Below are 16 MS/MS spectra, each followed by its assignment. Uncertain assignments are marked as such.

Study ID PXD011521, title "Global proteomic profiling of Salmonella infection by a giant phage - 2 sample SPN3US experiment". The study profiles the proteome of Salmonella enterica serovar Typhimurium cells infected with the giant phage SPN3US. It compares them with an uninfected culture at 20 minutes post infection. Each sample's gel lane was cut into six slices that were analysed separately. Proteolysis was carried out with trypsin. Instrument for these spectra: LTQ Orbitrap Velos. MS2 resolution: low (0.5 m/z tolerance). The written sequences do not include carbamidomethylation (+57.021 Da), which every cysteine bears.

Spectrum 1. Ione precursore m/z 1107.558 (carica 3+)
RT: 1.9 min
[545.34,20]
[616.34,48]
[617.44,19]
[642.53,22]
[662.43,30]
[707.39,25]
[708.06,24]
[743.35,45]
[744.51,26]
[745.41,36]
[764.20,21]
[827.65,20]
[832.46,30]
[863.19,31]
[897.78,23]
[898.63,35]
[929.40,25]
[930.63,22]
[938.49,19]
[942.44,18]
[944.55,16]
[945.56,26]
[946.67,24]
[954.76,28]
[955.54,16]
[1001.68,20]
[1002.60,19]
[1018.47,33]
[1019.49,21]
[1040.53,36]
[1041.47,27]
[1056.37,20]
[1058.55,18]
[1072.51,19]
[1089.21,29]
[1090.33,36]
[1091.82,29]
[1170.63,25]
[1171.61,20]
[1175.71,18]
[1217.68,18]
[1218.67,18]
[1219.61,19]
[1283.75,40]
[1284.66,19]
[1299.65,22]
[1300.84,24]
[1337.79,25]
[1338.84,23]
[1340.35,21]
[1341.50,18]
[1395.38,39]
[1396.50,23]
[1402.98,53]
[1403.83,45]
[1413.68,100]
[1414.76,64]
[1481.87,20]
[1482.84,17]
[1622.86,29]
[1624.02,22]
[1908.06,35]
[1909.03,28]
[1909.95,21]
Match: QVDDLEELDIGIQALAAIPVGAAGEGIGESDVR, probability 0.45; or QVDDLEELDIGIQAIAAIPVGAAGEGIGESDVR, probability 0.45
The I/L forms fit the peaks equally well.
Observed mass: 3319.652 Da
Explained peaks, assuming the first:
- y11++, 545.34
- y6, 662.43
- y15++, 707.39
- y16++, 764.20
- y8, 832.46
- b8, 942.44
- b18-H2O++, 945.56
- b18++, 954.76
- y10, 1018.47
- y10 isotope, 1019.49
- y11-NH3, 1072.51
- b10, 1170.63
- b10 isotope, 1171.61
- y13, 1217.68
- y14-NH3, 1299.65
- y15, 1413.68
- y15 isotope, 1414.76
- b18, 1908.06
- b18 isotope, 1909.03

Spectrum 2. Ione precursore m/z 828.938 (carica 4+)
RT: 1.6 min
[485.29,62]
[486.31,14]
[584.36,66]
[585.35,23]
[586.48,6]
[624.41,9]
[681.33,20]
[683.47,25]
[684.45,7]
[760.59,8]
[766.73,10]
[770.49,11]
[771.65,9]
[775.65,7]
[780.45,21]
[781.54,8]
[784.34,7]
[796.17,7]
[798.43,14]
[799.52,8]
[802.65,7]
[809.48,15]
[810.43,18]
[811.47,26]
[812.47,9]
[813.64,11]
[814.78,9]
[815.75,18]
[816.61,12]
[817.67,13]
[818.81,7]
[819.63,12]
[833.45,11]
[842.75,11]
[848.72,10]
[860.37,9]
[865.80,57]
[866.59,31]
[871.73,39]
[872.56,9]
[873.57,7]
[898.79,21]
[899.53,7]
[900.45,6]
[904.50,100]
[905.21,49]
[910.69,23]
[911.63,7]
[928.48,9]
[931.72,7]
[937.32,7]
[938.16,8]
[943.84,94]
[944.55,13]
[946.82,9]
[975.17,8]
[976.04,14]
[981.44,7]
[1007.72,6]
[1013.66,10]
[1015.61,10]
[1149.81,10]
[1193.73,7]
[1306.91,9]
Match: EQISQLVAQYANEALSPKPFVAGTSVVPPSGK, probability 0.90
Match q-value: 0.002
Observed mass: 3311.723 Da
Explained peaks:
- y5, 485.29
- y5 isotope, 486.31
- y6, 584.36
- y6 isotope, 585.35
- b6-H2O, 681.33
- y7, 683.47
- y7 isotope, 684.45
- y8, 770.49
- y16-H2O++, 775.65
- b7-H2O, 780.45
- b7-H2O isotope, 781.54
- y16++, 784.34
- b7, 798.43
- b7 isotope, 799.52
- y24+++, 815.75
- y10, 928.48
- b25-H2O++, 1306.91

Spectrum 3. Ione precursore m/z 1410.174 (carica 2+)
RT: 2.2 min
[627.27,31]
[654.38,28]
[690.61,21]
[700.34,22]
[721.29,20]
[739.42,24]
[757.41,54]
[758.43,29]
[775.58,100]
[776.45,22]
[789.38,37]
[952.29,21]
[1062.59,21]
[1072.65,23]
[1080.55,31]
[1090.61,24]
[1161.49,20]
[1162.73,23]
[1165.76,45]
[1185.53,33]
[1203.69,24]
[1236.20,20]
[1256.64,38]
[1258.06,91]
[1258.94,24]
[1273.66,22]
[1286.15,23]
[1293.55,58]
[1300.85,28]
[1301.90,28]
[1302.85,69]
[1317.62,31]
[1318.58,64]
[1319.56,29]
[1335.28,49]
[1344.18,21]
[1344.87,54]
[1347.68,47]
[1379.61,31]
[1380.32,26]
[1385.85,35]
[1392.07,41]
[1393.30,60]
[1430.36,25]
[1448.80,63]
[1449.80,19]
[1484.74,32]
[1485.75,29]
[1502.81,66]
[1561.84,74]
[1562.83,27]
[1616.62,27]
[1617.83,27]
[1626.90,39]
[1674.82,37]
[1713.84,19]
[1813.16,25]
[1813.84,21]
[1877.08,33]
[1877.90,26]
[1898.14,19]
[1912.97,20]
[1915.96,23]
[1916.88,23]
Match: SEGPGSFIPAFLDALYHLDVEAANATN, probability 0.99
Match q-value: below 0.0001
Observed mass: 2818.333 Da
Explained peaks:
- b8-H2O, 757.41
- b8-H2O isotope, 758.43
- b8, 775.58
- b8 isotope, 776.45
- y8, 789.38
- a11, 1062.59
- b11-H2O, 1072.65
- b11, 1090.61
- b22++, 1165.76
- b12-H2O, 1185.53
- b12, 1203.69
- y24++, 1273.66
- y12, 1317.62
- b13, 1318.58
- b13 isotope, 1319.56
- b26++, 1344.18
- b15-H2O or y14-NH3, 1484.74
- b15, 1502.81
- y15, 1616.62
- y17, 1877.08
- y17 isotope, 1877.90
- b18, 1915.96
- b18 isotope, 1916.88

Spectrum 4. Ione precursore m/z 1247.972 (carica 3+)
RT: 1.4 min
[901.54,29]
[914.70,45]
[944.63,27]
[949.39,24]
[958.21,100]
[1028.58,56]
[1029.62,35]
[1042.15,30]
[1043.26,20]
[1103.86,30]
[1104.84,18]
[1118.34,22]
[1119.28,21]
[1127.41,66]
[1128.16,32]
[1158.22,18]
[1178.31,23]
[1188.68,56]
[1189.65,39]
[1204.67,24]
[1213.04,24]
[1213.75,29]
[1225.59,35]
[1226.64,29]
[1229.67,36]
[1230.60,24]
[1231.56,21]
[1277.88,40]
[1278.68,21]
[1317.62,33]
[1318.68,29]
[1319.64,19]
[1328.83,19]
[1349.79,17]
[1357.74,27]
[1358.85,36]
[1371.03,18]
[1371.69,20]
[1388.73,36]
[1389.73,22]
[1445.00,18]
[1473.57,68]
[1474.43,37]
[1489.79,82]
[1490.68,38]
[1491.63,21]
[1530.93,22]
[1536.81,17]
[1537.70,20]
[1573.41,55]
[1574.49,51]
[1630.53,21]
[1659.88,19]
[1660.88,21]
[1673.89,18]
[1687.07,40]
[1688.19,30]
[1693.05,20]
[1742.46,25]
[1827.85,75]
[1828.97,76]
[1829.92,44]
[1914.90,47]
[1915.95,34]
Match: GNVVNLSLGFSHPVDHQLPAGITAECPTQTEIVLK, probability 0.90
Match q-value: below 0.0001
Observed mass: 3740.894 Da
Explained peaks:
- b17++, 901.54
- y17++ or y25+++, 914.70
- b18++, 958.21
- y9, 1028.58
- y9 isotope, 1029.62
- b20++, 1042.15
- y20++, 1103.86
- b22-H2O++, 1118.34
- b22++, 1127.41
- y32+++, 1158.22
- y10, 1188.68
- y10 isotope, 1189.65
- b24++, 1213.04
- b12, 1225.59
- b12 isotope, 1226.64
- b25++, 1277.88
- y11, 1317.62
- y11 isotope, 1318.68
- b26++, 1357.74
- y25++, 1371.03
- y12, 1388.73
- y12 isotope, 1389.73
- y26++, 1445.00
- y27++, 1473.57
- y13, 1489.79
- y13 isotope, 1490.68
- b15, 1536.81
- b15 isotope, 1537.70
- y29++, 1573.41
- y15, 1659.88
- y15 isotope, 1660.88
- b16, 1673.89
- y31++, 1687.07
- y17, 1827.85
- y17 isotope, 1828.97
- b18, 1914.90
- b18 isotope, 1915.95

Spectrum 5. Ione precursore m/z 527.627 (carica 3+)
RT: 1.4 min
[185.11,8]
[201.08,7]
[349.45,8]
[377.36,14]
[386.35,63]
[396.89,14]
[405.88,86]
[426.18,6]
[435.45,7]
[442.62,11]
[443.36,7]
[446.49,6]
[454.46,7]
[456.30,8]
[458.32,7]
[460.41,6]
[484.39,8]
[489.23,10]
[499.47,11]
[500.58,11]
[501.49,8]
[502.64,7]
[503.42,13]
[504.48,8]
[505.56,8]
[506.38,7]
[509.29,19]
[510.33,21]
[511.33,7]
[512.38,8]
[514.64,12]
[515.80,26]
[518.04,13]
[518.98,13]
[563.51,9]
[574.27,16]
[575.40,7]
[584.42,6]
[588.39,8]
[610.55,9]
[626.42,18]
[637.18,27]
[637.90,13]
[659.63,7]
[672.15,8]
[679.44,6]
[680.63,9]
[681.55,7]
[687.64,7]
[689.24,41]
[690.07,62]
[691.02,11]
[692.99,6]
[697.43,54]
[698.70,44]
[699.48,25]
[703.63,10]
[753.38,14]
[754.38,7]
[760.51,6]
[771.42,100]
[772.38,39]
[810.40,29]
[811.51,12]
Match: AISALQILPDTPWR, probability 0.90
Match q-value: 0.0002
Observed mass: 1579.859 Da
Explained peaks:
- b2, 185.11
- b7++, 349.45
- y6++, 386.35
- b8-H2O++, 396.89
- b8++, 405.88
- y7++, 442.62
- b9++, 454.46
- b5, 456.30
- y3, 458.32
- y8++, 499.47
- y9++, 563.51
- b6, 584.42
- b7-H2O, 679.44
- y12-H2O++, 690.07
- b7, 697.43
- y12++, 698.70
- y6-H2O, 753.38
- y6, 771.42
- y6 isotope, 772.38
- b8, 810.40
- b8 isotope, 811.51

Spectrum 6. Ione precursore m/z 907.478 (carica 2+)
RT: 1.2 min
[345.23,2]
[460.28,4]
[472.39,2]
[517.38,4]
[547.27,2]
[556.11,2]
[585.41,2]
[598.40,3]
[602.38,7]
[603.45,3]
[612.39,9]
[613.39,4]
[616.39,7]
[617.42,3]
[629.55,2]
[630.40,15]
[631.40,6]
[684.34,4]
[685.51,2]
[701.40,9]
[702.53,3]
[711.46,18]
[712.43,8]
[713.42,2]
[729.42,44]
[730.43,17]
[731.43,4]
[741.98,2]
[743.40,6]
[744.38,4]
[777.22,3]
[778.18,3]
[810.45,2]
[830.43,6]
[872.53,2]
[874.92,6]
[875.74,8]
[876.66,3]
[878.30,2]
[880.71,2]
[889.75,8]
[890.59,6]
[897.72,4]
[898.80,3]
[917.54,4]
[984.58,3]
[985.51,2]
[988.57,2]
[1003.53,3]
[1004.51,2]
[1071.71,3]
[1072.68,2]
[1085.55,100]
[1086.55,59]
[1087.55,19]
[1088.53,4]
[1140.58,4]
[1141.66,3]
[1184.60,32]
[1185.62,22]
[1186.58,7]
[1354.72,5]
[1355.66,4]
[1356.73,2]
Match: LFAGAGIVPASSPVGEWR, probability 0.99
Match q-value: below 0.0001
Observed mass: 1812.941 Da
Explained peaks:
- b5, 460.28
- b6, 517.38
- y4, 547.27
- a7, 602.38
- b7-H2O, 612.39
- b7, 630.40
- b7 isotope, 631.40
- a8, 701.40
- b8-H2O, 711.46
- b8, 729.42
- b8 isotope, 730.43
- y6, 743.40
- y7, 830.43
- y8, 917.54
- b11, 984.58
- b11 isotope, 985.51
- y9, 988.57
- b12, 1071.71
- b12 isotope, 1072.68
- y10, 1085.55
- y10 isotope, 1086.55
- y11, 1184.60
- y11 isotope, 1185.62
- y13, 1354.72
- y13 isotope, 1355.66

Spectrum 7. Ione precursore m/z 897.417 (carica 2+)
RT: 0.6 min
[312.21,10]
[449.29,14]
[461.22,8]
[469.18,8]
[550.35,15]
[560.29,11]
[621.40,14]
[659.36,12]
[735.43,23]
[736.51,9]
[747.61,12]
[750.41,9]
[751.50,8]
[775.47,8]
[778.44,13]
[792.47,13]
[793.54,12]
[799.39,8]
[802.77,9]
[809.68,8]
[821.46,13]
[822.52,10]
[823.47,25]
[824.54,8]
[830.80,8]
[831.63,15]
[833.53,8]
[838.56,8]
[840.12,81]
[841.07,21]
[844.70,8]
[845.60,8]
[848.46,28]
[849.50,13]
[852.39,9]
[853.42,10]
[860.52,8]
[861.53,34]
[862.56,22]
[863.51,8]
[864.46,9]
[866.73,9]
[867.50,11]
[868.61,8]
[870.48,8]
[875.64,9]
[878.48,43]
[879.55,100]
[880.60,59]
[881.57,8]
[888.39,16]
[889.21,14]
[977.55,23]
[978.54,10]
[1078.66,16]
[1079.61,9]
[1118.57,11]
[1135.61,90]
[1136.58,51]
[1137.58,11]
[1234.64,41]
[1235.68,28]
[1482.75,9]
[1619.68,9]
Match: DGQCVVGTELNATHHR, probability 0.99
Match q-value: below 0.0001
Observed mass: 1792.819 Da
Explained peaks:
- y2, 312.21
- y3, 449.29
- b4, 461.22
- y4, 550.35
- b5, 560.29
- y5, 621.40
- b6, 659.36
- y6, 735.43
- y6 isotope, 736.51
- y13++, 747.61
- b8-H2O, 799.39
- y15++, 840.12
- y7, 848.46
- y7 isotope, 849.50
- precursor-H2O++, 888.39
- y8, 977.55
- y8 isotope, 978.54
- y9, 1078.66
- y9 isotope, 1079.61
- y10-NH3, 1118.57
- y10, 1135.61
- y10 isotope, 1136.58
- y11, 1234.64
- y11 isotope, 1235.68
- b14, 1482.75
- b15, 1619.68

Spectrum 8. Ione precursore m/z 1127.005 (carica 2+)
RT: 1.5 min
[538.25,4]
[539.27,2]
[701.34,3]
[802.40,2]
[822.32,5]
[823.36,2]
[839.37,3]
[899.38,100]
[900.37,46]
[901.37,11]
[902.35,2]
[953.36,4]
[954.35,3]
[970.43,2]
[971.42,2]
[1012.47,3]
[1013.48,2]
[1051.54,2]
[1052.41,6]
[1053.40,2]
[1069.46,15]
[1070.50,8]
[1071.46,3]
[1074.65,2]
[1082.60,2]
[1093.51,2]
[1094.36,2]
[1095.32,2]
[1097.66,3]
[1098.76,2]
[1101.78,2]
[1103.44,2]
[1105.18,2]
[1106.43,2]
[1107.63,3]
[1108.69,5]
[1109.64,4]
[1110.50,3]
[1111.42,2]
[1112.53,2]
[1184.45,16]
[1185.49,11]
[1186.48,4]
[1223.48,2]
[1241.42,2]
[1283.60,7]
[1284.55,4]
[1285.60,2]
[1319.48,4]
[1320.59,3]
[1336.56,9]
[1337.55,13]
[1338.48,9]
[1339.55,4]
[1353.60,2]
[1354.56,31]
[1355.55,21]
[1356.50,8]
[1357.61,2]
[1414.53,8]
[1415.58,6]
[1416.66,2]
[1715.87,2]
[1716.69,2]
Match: GFEIDNYMVDGIPTYFESR, probability 0.99
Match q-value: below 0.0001
Observed mass: 2251.995 Da
Explained peaks:
- y4, 538.25
- y4 isotope, 539.27
- y5, 701.34
- y6, 802.40
- b7-NH3, 822.32
- b7-NH3 isotope, 823.36
- b7, 839.37
- y7, 899.38
- y7 isotope, 900.37
- b8-NH3, 953.36
- b8-NH3 isotope, 954.35
- b8, 970.43
- y8, 1012.47
- y8 isotope, 1013.48
- y9 or b9, 1069.46
- b10 or y10, 1184.45
- b11-H2O, 1223.48
- b11, 1241.42
- y11, 1283.60
- y11 isotope, 1284.55
- b12-H2O, 1336.56
- b12-NH3, 1337.55
- b12-NH3 isotope, 1338.48
- b12, 1354.56
- b12 isotope, 1355.55
- y12, 1414.53
- y12 isotope, 1415.58

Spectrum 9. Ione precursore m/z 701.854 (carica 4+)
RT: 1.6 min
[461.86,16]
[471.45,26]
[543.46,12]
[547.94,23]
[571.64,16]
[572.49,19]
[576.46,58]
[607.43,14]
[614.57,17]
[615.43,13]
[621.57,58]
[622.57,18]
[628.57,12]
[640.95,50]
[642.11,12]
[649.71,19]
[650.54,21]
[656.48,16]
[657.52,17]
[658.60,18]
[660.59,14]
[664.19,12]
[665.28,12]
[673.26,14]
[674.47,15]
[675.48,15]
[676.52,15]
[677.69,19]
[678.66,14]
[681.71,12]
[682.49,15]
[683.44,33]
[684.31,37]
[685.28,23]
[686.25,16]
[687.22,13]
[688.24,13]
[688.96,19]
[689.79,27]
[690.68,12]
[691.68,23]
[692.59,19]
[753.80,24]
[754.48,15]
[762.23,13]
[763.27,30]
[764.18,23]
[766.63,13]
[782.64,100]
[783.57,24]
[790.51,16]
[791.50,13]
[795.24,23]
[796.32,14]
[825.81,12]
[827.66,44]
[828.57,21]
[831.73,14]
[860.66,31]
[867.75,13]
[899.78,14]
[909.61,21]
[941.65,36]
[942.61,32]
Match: RPLTFFCYGVGILEGGELPDTHLGR, probability 0.90
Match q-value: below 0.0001
Observed mass: 2803.387 Da
Explained peaks:
- b8++, 543.46
- y11++, 576.46
- b10++, 621.57
- y12++, 640.95
- b13++, 763.27
- y15++, 782.64
- b14++, 827.66
- y17++, 860.66

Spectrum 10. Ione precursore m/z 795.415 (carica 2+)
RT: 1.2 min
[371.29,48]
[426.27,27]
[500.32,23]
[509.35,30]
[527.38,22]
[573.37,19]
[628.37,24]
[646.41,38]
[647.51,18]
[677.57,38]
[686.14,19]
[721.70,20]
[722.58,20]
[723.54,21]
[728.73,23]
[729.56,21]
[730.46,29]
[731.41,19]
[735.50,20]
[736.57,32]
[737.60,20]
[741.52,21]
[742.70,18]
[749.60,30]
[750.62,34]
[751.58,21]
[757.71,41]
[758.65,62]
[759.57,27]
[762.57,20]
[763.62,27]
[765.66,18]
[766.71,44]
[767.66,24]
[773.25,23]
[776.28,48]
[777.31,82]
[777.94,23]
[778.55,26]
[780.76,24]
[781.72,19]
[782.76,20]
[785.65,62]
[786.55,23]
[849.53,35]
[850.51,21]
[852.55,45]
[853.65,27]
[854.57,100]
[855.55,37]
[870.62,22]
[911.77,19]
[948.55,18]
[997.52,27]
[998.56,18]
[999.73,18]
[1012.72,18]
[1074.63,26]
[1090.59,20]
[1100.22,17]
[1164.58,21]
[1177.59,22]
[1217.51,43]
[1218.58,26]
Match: WLINDVSSQVSSVR, probability 0.90
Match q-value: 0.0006
Observed mass: 1588.815 Da
Explained peaks:
- b4-H2O, 509.35
- b4, 527.38
- b6, 741.52
- y7, 762.57
- y8, 849.53
- y8 isotope, 850.51
- y9, 948.55
- y11, 1177.59

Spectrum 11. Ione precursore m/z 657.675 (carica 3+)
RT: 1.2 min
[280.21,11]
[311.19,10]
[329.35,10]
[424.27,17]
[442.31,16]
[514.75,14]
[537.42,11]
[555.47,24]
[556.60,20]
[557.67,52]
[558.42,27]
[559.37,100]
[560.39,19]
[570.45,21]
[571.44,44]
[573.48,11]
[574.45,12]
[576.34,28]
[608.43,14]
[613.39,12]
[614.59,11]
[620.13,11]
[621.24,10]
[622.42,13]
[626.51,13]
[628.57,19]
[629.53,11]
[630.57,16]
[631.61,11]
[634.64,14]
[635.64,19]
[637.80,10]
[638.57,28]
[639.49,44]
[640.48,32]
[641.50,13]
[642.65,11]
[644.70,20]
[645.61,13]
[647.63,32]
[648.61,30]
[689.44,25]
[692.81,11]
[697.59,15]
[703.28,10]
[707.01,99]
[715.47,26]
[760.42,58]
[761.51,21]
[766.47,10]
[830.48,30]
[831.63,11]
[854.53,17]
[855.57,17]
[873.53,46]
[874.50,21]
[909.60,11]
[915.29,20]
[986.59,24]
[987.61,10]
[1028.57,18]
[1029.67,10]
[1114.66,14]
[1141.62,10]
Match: GM(ox)GPENTLVLIDGVPVTSR, probability 0.90
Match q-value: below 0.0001
Observed mass: 1970.003 Da
Explained peaks:
- b10++, 514.75
- y5, 559.37
- y5 isotope, 560.39
- b11++, 571.44
- b7, 703.28
- b14++, 707.01
- y7, 715.47
- y8, 830.48
- y8 isotope, 831.63
- b9, 915.29
- b10, 1028.57
- b10 isotope, 1029.67
- b11, 1141.62

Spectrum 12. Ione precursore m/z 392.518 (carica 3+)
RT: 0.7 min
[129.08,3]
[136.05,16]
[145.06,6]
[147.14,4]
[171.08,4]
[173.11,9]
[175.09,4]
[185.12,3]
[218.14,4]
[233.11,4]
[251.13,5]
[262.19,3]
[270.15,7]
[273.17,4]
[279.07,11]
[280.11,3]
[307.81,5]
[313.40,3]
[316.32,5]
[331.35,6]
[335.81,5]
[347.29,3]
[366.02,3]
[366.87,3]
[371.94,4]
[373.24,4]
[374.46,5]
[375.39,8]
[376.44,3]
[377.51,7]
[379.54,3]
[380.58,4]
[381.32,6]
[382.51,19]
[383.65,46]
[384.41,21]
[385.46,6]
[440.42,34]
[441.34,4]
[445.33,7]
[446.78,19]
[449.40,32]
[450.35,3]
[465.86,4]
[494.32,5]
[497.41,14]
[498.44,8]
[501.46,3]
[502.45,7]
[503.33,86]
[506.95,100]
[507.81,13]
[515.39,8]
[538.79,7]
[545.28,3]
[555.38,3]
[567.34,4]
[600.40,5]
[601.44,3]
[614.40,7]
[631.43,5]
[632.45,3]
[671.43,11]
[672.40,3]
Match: YDEHWNLAK, probability 0.99
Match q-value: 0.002
Observed mass: 1174.532 Da
Explained peaks:
- imm. Y, 136.05
- y1, 147.14
- y2, 218.14
- b2, 279.07
- y3, 331.35
- y7-H2O++, 440.42
- y4, 445.33
- y7++, 449.40
- y8++, 506.95
- b4, 545.28
- y5, 631.43
- y5 isotope, 632.45

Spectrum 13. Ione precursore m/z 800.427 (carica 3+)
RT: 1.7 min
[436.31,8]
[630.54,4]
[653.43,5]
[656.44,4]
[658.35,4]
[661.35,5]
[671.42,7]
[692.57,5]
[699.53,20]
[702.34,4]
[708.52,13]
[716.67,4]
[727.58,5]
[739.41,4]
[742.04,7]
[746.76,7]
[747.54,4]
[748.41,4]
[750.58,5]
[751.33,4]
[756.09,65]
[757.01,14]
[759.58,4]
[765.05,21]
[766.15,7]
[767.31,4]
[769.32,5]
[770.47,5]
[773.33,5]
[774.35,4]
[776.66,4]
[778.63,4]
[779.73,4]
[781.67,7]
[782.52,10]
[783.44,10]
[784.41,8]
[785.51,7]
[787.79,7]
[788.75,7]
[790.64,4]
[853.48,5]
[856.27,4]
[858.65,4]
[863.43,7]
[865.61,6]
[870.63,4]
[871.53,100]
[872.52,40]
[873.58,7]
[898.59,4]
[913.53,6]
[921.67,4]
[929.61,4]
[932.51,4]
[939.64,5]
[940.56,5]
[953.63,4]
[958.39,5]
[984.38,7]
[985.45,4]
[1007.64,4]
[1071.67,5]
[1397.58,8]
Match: VWQASVIEDATQSLPGTILAATK, probability 0.90
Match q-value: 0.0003
Observed mass: 2398.259 Da
Explained peaks:
- y9++, 436.31
- b6-H2O, 653.43
- b6, 671.42
- b13-H2O++ or y7-H2O, 699.53
- b13++, 708.52
- b14-H2O++, 756.09
- b14++, 765.05
- y9-H2O, 853.48
- y9, 871.53
- y9 isotope, 872.52
- b8, 913.53
- y11, 1071.67

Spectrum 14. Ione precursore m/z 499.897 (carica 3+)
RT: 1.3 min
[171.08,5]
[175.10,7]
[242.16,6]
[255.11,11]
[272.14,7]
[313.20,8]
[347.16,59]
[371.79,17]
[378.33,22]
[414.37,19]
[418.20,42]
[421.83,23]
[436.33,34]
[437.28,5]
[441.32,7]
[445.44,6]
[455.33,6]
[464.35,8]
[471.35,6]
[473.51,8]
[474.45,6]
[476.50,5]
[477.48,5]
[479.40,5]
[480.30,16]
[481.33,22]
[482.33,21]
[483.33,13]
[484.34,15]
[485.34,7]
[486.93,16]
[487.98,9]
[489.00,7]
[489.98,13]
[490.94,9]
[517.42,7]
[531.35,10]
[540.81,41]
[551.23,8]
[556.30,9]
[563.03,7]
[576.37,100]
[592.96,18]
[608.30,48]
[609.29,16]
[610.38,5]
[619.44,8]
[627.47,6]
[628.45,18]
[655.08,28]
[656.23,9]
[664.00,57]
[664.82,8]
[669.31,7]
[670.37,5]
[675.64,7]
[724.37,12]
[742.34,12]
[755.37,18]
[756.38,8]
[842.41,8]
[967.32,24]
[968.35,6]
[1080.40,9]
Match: LAFDEFDELAGDR, probability 0.90
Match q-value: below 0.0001
Observed mass: 1496.669 Da
Explained peaks:
- y1, 175.10
- y2-H2O, 272.14
- y3, 347.16
- y4, 418.20
- b8++, 484.34
- y9-H2O++, 517.42
- y5, 531.35
- b9++, 540.81
- b10++ or b5, 576.37
- b8, 967.32
- b8 isotope, 968.35
- b9, 1080.40

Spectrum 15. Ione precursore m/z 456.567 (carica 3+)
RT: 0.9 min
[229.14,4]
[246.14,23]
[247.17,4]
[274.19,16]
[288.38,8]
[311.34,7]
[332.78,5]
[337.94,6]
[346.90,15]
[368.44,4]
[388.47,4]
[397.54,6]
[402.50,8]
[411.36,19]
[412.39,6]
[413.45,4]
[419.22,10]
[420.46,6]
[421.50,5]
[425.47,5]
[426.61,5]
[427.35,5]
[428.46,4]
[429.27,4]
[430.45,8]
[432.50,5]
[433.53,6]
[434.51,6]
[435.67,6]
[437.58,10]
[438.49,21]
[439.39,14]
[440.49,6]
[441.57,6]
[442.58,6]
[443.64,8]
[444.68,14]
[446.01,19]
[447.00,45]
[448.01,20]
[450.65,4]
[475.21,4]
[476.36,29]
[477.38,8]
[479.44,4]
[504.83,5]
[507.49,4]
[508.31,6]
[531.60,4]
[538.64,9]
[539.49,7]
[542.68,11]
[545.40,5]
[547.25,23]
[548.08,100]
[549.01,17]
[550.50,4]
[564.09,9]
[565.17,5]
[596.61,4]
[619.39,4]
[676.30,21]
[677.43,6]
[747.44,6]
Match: CLPHLAEAGMLR, probability 0.99
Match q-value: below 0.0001
Observed mass: 1366.679 Da
Explained peaks:
- a2, 246.14
- b2, 274.19
- y2, 288.38
- b6++, 346.90
- b7++, 411.36
- y3, 419.22
- b8++, 447.00
- y4, 476.36
- y4 isotope, 477.38
- b4, 508.31
- y5, 547.25
- y10++, 548.08
- y6, 676.30
- y6 isotope, 677.43
- y7, 747.44

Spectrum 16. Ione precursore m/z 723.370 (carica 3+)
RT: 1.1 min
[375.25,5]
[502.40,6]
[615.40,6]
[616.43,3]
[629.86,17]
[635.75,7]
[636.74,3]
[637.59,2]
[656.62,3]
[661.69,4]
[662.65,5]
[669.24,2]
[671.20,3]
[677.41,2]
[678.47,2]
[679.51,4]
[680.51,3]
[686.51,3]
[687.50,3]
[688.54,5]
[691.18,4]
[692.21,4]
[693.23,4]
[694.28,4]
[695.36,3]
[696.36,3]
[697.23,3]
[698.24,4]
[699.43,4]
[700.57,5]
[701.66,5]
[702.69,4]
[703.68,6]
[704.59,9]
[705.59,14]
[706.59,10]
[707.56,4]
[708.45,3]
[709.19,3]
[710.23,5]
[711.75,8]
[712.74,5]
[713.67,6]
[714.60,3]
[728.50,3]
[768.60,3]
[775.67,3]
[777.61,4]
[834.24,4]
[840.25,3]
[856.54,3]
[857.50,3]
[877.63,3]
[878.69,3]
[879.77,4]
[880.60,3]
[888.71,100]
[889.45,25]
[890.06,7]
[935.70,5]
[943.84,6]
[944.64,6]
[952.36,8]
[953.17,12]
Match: YTQPELLDHSQQLIQQAR, probability 0.99
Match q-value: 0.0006
Observed mass: 2167.088 Da
Explained peaks:
- y4, 502.40
- y5, 615.40
- y5 isotope, 616.43
- b12-H2O++, 711.75
- y6, 728.50
- y7, 856.54
- y15++, 888.71
- b15-NH3++ or b15-H2O++, 889.45
- y16++, 952.36